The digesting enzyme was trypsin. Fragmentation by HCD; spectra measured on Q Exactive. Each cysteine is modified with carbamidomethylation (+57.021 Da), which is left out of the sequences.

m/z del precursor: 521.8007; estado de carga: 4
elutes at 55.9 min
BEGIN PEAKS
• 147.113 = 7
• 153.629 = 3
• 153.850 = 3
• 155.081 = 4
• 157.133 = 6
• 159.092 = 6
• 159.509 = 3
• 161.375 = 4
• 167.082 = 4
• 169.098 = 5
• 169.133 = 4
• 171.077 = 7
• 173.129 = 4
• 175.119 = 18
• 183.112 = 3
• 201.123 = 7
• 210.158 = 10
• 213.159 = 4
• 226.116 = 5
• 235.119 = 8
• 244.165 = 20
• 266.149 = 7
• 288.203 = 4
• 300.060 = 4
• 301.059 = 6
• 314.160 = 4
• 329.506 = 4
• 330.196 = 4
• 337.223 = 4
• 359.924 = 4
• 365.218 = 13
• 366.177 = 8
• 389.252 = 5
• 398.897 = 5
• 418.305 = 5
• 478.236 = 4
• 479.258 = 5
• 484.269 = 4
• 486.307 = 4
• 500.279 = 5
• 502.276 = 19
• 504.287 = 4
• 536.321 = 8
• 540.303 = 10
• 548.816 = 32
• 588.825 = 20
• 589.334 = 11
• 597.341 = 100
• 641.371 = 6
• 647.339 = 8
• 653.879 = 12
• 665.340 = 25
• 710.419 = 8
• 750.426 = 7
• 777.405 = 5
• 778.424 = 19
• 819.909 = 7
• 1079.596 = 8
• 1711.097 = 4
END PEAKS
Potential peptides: {"HPPAVYLLPPAREQLNLR": "99%"}
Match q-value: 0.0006
Observed mass: 2083.174 Da
Stretches of unproven order: H1-P2, P3-V5, P10-N16
Ion assignments:
175.119 y1
288.203 y2
548.816 y9^2
597.341 y10^2
653.879 y11^2
710.419 y12^2
235.119 b2
502.276 b5
665.340 b6
778.424 b7
1079.596 y9-NH3
540.303 y9-NH3^2
588.825 y10-NH3^2
314.160 b3-H2O
484.269 b5-H2O
750.426 a7
169.098 int(PA)
266.149 int(PPA)
365.218 int(PPAV)